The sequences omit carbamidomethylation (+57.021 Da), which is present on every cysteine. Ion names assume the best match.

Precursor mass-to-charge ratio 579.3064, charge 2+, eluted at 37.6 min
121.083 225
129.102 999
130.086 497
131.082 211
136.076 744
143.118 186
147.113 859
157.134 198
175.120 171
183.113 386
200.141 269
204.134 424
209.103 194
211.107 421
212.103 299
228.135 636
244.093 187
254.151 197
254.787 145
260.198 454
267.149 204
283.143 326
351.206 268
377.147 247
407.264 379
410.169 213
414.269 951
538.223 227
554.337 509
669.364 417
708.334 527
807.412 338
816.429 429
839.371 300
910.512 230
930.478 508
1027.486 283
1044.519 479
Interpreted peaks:
ion	m/z
y1 +K	147.113
y2 +L	260.198
y3 +F	407.264
y4 +F	554.337
y5 +D	669.364
y6 +F	816.429
y7 +N	930.478
y8 +N	1044.519
b2 +IN	228.135
y1-H2O	129.102
y1-NH3	130.086
y8-NH3	1027.486
b2-NH3	211.107
a2	200.141
int(NFD)	377.147
int(FDF)	410.169
Assignment: INNFDFFLK, probability 99%
Modifications: none
Formula: C57H80N12O14
Stretches of unproven order: none

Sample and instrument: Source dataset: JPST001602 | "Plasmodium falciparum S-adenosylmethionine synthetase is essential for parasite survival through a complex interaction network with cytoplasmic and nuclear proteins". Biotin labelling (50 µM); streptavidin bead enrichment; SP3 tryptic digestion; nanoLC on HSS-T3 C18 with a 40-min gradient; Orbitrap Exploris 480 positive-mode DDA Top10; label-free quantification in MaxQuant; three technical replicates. Experimental condition: organism: Plasmodium falciparum; strain: NF54; extract: streptavidin pull-down of biotinylated proteins; method: nanoLC-MS/MS Orbitrap Exploris 480 DDA positive mode. The protease used was trypsin. Peptides were fragmented with HCD.